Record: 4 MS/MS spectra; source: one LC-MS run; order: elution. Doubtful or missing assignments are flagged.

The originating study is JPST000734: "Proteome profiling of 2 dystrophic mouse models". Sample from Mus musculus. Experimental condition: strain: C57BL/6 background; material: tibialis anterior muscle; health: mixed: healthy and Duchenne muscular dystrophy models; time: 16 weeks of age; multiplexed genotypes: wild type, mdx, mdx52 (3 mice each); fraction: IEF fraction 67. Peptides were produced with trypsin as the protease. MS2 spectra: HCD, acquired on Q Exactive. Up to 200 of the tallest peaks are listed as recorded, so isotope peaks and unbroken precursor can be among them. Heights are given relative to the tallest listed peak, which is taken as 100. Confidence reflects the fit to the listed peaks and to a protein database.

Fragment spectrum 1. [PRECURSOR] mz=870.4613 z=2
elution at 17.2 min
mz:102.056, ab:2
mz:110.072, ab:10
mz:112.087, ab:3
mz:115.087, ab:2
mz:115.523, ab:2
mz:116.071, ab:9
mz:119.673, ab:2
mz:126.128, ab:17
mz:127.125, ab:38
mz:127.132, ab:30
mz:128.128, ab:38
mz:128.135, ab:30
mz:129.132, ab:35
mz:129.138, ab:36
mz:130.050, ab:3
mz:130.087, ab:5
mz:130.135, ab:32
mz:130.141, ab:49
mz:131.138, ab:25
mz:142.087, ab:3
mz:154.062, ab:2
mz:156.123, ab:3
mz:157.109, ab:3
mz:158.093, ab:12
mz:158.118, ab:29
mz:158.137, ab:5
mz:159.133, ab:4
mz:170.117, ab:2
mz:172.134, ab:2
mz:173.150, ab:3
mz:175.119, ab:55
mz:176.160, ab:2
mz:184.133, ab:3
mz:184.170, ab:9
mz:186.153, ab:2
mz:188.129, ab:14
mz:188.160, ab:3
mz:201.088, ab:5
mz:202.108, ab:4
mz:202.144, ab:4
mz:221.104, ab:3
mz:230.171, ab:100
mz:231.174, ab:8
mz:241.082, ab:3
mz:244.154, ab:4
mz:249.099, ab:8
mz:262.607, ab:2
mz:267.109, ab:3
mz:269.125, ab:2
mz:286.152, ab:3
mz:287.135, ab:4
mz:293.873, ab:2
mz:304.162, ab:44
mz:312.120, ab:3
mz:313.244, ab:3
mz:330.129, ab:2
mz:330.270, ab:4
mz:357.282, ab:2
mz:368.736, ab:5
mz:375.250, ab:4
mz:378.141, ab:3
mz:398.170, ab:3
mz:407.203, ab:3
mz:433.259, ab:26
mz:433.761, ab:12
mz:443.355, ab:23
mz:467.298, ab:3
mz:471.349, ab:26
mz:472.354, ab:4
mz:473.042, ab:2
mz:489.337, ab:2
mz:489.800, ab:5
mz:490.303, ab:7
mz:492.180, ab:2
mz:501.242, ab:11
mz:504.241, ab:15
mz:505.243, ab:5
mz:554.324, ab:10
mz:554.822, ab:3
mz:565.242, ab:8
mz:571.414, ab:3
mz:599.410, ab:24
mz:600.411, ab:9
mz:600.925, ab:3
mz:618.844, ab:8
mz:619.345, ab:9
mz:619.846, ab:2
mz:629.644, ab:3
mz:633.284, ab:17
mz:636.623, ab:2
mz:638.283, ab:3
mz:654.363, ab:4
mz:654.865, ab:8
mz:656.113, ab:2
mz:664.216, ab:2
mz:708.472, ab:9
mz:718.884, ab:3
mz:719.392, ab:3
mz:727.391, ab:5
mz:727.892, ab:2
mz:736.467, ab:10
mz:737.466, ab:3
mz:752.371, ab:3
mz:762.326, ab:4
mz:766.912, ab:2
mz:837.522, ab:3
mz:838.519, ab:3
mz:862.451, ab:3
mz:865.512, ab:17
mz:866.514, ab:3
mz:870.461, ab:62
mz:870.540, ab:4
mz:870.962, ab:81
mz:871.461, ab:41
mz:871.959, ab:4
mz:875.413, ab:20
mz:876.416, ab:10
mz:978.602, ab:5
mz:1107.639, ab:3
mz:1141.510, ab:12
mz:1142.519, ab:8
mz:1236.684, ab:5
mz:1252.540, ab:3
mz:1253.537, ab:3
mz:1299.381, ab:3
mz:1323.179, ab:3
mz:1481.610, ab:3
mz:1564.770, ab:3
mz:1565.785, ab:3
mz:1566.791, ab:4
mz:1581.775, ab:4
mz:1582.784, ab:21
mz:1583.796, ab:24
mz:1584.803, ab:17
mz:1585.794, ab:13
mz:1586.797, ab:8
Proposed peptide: [+229.1629]-KIQHELEEAEER
Confidence: moderate
Next best: K[+229.1629]IQHELEEAEER - very weak; K[+229.1629]LQHELEEAEER - very weak
Peak labels (best match): 102.056 = imm. E | 110.072 = imm. H | 112.087 = imm. R-NH3 | 126.128 = reporter | 127.125 = reporter | 127.132 = reporter | 128.128 = reporter | 128.135 = reporter | 129.132 = reporter | 129.138 = reporter | 130.135 = reporter | 130.141 = reporter | 131.138 = reporter | 157.109 = y1-H2O | 158.093 = y1-NH3 | 175.119 = y1 | 201.088 = int. EA | 230.171 = tag ion | 231.174 = tag ion iso1 | 249.099 = int. HE-H2O | 267.109 = int. HE | 286.152 = y2-H2O | 287.135 = y2-NH3 | 304.162 = y2 | 312.120 = int. EEA-H2O | 330.129 = int. EEA | 330.270 = a1 | 443.355 = a2 | 471.349 = b2 | 472.354 = b2 iso1 | 489.800 = b6^2 | 504.241 = y4 | 505.243 = y4 iso1 | 554.324 = b7^2 | 554.822 = b7^2 iso1 | 571.414 = a3 | 599.410 = b3 | 600.411 = b3 iso1 | 618.844 = b8^2 | 619.345 = b8^2 iso1 | 619.846 = b8^2 iso2 | 633.284 = y5 | 654.363 = b9^2 | 708.472 = a4 | 718.884 = b10^2 | 719.392 = b10^2 iso1 | 736.467 = b4 | 737.466 = b4 iso1 | 762.326 = y6 | 865.512 = b5 | 866.514 = b5 iso1 | 870.461 = p^2 | 870.962 = p^2 iso1 | 871.461 = p^2 iso2 | 871.959 = p^2 iso3 | 875.413 = y7 | 876.416 = y7 iso1 | 978.602 = b6 | 1107.639 = b7 | 1141.510 = y9 | 1142.519 = y9 iso1 | 1236.684 = b8 | 1252.540 = y10-NH3 | 1253.537 = y10-NH3 iso1

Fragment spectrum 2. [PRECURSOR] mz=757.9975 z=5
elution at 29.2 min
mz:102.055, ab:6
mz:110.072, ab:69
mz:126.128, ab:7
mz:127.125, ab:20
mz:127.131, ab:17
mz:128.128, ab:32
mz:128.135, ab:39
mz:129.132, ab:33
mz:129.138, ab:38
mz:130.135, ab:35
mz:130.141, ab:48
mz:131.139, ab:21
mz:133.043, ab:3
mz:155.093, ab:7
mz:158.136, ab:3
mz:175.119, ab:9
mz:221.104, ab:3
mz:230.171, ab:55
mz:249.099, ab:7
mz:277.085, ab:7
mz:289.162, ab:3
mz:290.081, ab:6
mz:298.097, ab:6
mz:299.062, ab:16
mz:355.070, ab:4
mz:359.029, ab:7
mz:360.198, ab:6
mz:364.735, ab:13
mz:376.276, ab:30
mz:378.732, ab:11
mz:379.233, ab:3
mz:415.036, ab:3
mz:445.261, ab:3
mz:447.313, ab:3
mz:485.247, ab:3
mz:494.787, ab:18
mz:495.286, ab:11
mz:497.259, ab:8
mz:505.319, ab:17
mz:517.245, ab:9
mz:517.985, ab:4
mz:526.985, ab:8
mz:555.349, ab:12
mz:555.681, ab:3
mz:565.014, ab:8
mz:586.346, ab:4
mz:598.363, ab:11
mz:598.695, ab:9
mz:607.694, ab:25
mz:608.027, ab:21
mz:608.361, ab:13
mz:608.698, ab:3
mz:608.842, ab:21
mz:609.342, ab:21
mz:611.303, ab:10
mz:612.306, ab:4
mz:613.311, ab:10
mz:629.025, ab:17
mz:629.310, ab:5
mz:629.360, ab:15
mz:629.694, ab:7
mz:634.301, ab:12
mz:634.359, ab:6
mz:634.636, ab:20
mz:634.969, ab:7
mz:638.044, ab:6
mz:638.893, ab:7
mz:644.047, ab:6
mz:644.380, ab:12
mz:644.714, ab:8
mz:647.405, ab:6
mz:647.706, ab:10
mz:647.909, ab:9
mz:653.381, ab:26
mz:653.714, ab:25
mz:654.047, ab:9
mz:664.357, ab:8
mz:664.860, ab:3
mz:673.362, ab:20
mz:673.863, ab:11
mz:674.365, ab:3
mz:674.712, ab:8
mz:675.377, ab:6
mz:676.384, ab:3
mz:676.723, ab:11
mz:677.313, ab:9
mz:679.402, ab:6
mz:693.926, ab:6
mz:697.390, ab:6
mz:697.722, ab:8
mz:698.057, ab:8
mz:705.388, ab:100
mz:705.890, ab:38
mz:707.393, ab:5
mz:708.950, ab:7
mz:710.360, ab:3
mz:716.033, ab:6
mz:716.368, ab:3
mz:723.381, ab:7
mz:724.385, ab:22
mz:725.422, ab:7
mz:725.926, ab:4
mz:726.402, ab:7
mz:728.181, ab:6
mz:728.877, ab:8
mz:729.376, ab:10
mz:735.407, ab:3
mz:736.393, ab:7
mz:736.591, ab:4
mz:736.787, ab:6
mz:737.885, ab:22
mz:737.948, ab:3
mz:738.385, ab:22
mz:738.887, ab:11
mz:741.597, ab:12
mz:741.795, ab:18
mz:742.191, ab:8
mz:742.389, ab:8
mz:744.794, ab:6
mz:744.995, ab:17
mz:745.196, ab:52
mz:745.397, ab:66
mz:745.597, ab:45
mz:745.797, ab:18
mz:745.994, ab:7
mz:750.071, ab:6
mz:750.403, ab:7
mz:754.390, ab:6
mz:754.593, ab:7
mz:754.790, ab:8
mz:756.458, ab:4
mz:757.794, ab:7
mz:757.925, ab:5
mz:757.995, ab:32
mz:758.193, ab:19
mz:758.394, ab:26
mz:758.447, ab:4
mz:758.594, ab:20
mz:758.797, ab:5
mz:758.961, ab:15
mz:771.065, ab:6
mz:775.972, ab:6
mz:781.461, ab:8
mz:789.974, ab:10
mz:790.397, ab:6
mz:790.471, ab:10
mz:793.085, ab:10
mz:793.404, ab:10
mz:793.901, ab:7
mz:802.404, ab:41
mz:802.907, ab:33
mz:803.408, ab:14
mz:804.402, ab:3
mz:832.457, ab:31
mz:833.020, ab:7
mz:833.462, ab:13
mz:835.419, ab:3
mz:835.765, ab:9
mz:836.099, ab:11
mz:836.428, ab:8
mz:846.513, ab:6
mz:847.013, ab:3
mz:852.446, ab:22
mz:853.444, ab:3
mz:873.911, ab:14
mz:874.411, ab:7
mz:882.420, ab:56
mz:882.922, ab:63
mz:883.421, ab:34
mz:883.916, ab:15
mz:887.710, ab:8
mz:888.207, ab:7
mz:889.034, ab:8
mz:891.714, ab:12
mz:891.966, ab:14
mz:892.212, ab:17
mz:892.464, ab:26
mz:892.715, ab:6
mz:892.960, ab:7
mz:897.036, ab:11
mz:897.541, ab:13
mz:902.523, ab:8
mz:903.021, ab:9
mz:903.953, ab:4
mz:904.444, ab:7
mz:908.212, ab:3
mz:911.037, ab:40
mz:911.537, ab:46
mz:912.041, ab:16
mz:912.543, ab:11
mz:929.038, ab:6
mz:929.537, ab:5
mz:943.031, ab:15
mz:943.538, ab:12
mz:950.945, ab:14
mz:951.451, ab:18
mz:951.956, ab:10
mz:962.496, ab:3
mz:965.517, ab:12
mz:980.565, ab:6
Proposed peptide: [+229.1629]-LRQEM[+15.9949]PK[+229.1629]PTSLEHC[+57.0215]EEEVERPTEEK[+229.1629] isolated at M+1
Confidence: moderate
Next best: [+229.1629]-LRQEMP[+15.9949]K[+229.1629]PTSLEHC[+57.0215]EEEVERPTEEK[+229.1629] isolated at M+1 - very weak; [+229.1629]-LRQEMPK[+229.1629]P[+15.9949]TSLEHC[+57.0215]EEEVERPTEEK[+229.1629] isolated at M+1 - very weak
Positional isomers that this scan does not fully resolve.
Peak labels (best match): 102.055 = imm. E | 110.072 = imm. H | 126.128 = reporter | 127.125 = reporter | 127.131 = reporter | 128.128 = reporter | 128.135 = reporter | 129.132 = reporter | 129.138 = reporter | 130.135 = reporter | 130.141 = reporter | 131.139 = reporter | 133.043 = imm. C(cam) | 230.171 = tag ion | 376.276 = y1 | 378.732 = b4^2 | 379.233 = b4^2 iso1 | 494.787 = y6^2 | 495.286 = y6^2 iso1 | 505.319 = y2 | 608.842 = y8^2 | 609.342 = y8^2 iso1 | 629.025 = b12^3 | 629.360 = b12^3 iso1 | 629.694 = b12^3 iso2 | 634.301 = y13^3 | 634.359 = y3 | 634.636 = y13^3 iso1 | 634.969 = y13^3 iso2 | 664.357 = y9-H2O^2 | 664.860 = y9-H2O^2 iso1 | 673.362 = y9^2 | 673.863 = y9^2 iso1 | 674.365 = y9^2 iso2 | 674.712 = b13^3 | 677.313 = y14^3 | 679.402 = b7^2 | 728.877 = y10-H2O^2 | 729.376 = y10-NH3^2 | 735.407 = y4 | 737.885 = y10^2 | 738.385 = y10^2 iso1 | 738.887 = y10^2 iso2 | 744.995 = p-CH4SO^5 | 745.196 = p-CH4SO^5 iso1 | 745.397 = p-CH4SO^5 iso2 | 745.597 = p-CH4SO^5 iso3 | 754.390 = p-NH3^5 | 754.593 = p-NH3^5 iso1 | 754.790 = p-NH3^5 iso2 | 757.794 = p^5 | 757.995 = p^5 iso1 | 758.193 = p^5 iso2 | 758.394 = p^5 iso3 | 771.065 = b15^3 | 793.404 = y11-H2O^2 | 793.901 = y11-H2O^2 iso1 | 802.404 = y11^2 | 802.907 = y11^2 iso1 | 803.408 = y11^2 iso2 | 832.457 = y5 | 833.462 = y5 iso1 | 873.911 = y12-NH3^2 | 874.411 = y12-NH3^2 iso1 | 882.420 = y12^2 | 882.922 = y12^2 iso1 | 883.421 = y12^2 iso2 | 883.916 = y12^2 iso3 | 943.031 = b12^2 | 943.538 = b12^2 iso1 | 950.945 = y13^2 | 951.451 = y13^2 iso1 | 951.956 = y13^2 iso2

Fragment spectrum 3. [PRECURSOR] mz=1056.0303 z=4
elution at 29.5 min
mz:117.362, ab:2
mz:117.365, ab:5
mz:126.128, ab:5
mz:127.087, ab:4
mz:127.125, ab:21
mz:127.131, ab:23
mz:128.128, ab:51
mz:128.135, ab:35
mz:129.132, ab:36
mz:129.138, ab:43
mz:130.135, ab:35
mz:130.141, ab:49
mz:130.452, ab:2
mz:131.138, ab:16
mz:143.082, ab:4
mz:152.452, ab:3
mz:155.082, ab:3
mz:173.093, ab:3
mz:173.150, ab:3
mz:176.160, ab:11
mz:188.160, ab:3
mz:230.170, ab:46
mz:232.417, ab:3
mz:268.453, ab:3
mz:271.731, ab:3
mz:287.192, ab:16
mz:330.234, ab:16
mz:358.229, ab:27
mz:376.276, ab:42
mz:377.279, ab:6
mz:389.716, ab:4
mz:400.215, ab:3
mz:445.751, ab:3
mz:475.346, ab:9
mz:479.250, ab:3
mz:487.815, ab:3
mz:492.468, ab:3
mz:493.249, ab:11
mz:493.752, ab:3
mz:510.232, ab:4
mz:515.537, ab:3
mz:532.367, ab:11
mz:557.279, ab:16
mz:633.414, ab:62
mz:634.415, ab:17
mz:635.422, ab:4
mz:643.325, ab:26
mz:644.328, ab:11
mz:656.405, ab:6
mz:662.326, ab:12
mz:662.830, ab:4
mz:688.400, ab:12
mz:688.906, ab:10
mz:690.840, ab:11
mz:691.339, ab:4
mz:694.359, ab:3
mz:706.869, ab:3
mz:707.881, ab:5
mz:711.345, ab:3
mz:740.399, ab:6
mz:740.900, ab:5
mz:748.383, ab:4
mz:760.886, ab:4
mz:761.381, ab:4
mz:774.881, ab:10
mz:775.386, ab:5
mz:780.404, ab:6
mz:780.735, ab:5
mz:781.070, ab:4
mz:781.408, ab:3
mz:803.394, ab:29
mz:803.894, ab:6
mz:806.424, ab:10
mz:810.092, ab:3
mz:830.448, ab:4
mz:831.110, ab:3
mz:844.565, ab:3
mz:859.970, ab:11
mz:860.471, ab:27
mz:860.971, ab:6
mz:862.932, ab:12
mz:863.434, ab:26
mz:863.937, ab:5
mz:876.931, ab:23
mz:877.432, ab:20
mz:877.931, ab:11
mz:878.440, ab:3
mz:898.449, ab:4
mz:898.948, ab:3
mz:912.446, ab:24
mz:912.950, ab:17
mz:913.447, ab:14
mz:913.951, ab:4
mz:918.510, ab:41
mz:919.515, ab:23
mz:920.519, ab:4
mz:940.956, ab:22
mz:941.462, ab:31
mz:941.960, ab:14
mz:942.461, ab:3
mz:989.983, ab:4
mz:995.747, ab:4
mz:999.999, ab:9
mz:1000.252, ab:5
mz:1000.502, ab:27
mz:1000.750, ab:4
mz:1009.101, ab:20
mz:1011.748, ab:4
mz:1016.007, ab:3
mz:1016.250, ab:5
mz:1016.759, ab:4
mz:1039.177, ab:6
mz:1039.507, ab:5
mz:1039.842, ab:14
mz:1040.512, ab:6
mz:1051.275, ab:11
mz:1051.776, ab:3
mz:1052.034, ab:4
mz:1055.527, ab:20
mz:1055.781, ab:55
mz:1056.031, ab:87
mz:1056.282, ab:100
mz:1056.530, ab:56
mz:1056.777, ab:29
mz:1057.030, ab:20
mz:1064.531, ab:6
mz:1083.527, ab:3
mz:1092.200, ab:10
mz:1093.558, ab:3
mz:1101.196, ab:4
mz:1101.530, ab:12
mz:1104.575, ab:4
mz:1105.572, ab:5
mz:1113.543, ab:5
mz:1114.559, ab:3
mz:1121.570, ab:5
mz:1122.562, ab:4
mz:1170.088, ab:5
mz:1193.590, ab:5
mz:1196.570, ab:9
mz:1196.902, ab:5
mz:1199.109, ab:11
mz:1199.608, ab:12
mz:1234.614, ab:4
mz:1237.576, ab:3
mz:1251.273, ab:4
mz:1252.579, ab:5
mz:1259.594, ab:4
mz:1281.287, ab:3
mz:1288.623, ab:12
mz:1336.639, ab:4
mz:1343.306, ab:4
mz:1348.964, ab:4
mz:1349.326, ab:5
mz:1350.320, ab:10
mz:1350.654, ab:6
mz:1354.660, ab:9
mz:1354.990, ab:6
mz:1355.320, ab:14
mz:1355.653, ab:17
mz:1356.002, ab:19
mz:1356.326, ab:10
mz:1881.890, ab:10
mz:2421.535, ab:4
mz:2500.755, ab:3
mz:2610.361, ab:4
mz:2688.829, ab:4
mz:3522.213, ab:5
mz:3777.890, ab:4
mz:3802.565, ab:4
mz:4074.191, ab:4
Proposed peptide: [+229.1629]-GAP[+15.9949]GDRGEAGPP[+15.9949]GPAGFAGPP[+15.9949]GADGQP[+15.9949]GAK[+229.1629]GEP[+15.9949]GDTGVK[+229.1629]
Confidence: very weak
Next best: none
Peak labels: 126.128 = reporter | 127.087 = int. GP-CO | 127.125 = reporter | 127.131 = reporter | 128.128 = reporter | 128.135 = reporter | 129.132 = reporter | 129.138 = reporter | 130.135 = reporter | 130.141 = reporter | 131.138 = reporter | 155.082 = int. GP | 230.170 = tag ion | 287.192 = b1 | 330.234 = a2 | 358.229 = b2 | 376.276 = y1 | 377.279 = y1 iso1 | 400.215 = b6^2 | 475.346 = y2 | 493.249 = b8^2 | 493.752 = b8^2 iso1 | 532.367 = y3 | 557.279 = b10^2 | 633.414 = y4 | 634.415 = y4 iso1 | 635.422 = y4 iso2 | 643.325 = b5 | 644.328 = b5 iso1 | 662.326 = b12^2 | 662.830 = b12^2 iso1 | 690.840 = b13^2 | 691.339 = b13^2 iso1 | 774.881 = b15^2 | 775.386 = b15^2 iso1 | 803.394 = b16^2 | 803.894 = b16^2 iso1 | 876.931 = b17^2 | 877.432 = b17^2 iso1 | 877.931 = b17^2 iso2 | 878.440 = b17^2 iso3 | 912.446 = b18^2 | 912.950 = b18^2 iso1 | 913.447 = b18^2 iso2 | 913.951 = b18^2 iso3 | 918.510 = y7 | 919.515 = y7 iso1 | 920.519 = y7 iso2 | 940.956 = b19^2 | 941.462 = b19^2 iso1 | 941.960 = b19^2 iso2 | 942.461 = b19^2 iso3 | 1039.842 = b30^3 | 1056.031 = p^4 | 1056.282 = p^4 iso1 | 1056.530 = p^4 iso2 | 1056.777 = p^4 iso3 | 1101.530 = b23-NH3^2 | 1104.575 = y9 | 1105.572 = y9 iso1 | 1113.543 = b10 | 1193.590 = y34^3 | 1288.623 = y37^3

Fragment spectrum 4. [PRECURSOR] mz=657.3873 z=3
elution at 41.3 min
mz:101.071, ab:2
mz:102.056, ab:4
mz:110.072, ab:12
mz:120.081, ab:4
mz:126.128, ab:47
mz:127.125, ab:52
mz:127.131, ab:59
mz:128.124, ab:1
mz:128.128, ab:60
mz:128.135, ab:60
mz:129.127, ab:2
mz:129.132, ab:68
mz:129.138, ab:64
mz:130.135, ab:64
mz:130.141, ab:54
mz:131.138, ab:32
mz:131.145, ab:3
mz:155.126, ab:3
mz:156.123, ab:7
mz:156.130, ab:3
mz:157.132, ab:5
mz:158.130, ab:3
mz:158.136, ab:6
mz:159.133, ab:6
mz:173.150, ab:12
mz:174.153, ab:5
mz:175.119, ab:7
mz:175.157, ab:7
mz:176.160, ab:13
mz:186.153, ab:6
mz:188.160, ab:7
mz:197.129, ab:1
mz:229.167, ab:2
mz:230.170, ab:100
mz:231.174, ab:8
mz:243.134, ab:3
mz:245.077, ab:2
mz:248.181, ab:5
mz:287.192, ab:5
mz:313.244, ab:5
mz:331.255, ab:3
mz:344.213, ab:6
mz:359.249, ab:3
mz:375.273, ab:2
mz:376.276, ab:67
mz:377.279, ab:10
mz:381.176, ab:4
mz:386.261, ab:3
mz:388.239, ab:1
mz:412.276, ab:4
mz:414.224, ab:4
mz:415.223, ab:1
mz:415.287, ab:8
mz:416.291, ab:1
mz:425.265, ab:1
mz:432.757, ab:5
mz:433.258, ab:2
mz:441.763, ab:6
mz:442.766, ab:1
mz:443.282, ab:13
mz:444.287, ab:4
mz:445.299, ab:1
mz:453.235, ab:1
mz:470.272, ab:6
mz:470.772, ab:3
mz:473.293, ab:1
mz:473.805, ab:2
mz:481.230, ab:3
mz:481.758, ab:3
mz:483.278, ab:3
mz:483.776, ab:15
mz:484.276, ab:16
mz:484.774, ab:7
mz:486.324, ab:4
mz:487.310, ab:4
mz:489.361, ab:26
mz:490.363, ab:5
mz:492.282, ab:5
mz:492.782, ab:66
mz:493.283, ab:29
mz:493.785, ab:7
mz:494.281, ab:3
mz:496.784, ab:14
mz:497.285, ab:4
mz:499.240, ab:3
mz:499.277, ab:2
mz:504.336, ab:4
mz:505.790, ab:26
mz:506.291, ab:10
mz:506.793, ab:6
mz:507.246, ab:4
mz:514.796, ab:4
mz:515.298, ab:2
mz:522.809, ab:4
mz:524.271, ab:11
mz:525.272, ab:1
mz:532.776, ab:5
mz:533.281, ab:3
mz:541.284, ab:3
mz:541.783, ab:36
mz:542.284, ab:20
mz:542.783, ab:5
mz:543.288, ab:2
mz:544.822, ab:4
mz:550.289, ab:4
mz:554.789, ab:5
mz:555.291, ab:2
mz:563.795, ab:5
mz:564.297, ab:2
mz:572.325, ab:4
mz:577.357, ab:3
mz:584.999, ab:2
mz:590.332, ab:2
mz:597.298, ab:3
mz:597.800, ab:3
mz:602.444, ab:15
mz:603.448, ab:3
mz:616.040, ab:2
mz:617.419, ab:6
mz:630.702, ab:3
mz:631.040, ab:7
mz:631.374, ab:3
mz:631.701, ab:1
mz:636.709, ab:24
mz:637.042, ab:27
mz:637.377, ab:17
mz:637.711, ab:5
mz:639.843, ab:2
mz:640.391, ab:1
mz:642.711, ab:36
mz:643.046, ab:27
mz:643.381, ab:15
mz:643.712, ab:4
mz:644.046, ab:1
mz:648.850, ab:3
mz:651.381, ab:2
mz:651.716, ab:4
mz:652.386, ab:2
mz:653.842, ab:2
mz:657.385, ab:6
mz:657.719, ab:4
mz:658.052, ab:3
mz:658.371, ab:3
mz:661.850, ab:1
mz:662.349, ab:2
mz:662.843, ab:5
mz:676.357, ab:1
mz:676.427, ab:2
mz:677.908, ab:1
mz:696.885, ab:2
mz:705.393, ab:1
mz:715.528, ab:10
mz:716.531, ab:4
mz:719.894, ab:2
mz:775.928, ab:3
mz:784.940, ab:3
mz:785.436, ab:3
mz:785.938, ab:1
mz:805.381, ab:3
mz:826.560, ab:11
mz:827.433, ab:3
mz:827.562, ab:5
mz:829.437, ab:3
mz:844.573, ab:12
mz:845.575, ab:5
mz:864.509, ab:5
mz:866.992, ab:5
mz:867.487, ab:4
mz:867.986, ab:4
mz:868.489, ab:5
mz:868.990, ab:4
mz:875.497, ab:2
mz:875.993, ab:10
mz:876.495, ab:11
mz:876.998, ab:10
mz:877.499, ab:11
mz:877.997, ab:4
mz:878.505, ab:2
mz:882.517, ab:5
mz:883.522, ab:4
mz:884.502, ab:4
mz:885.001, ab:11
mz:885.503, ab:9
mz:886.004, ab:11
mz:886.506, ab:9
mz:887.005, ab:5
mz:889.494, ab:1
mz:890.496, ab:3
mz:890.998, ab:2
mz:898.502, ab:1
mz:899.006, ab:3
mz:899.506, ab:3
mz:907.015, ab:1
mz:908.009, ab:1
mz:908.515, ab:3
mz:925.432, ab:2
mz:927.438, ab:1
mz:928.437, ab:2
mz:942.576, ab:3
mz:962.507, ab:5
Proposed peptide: [+229.1629]-TGVEK[+229.1629]DEIILK[+229.1629], carrying a calcium ion in place of two protons (+37.947 Da) at an undetermined site
Confidence: strong
Next best: none
Peak labels: 102.056 = imm. E | 126.128 = reporter | 127.125 = reporter | 127.131 = reporter | 128.124 = reporter | 128.128 = reporter | 128.135 = reporter | 129.127 = reporter | 129.132 = reporter | 129.138 = reporter | 130.135 = reporter | 130.141 = reporter | 131.138 = reporter | 131.145 = reporter | 230.170 = tag ion | 231.174 = tag ion iso1 | 359.249 = y1-NH3 | 376.276 = y1 | 377.279 = y1 iso1 | 388.239 = b2 | 432.757 = y5-H2O^2 | 433.258 = y5-H2O^2 iso1 | 441.763 = y5^2 | 487.310 = b3 | 489.361 = y2 | 490.363 = y2 iso1 | 499.277 = y6^2 | 544.822 = b6^2 | 602.444 = y3 | 603.448 = y3 iso1 | 651.381 = p-H2O^3 | 651.716 = p-NH3^3 | 657.385 = p^3 | 657.719 = p^3 iso1 | 658.052 = p^3 iso2 | 677.908 = y7^2 | 715.528 = y4 | 716.531 = y4 iso1 | 864.509 = y5-H2O | 882.517 = y5 | 883.522 = y5 iso1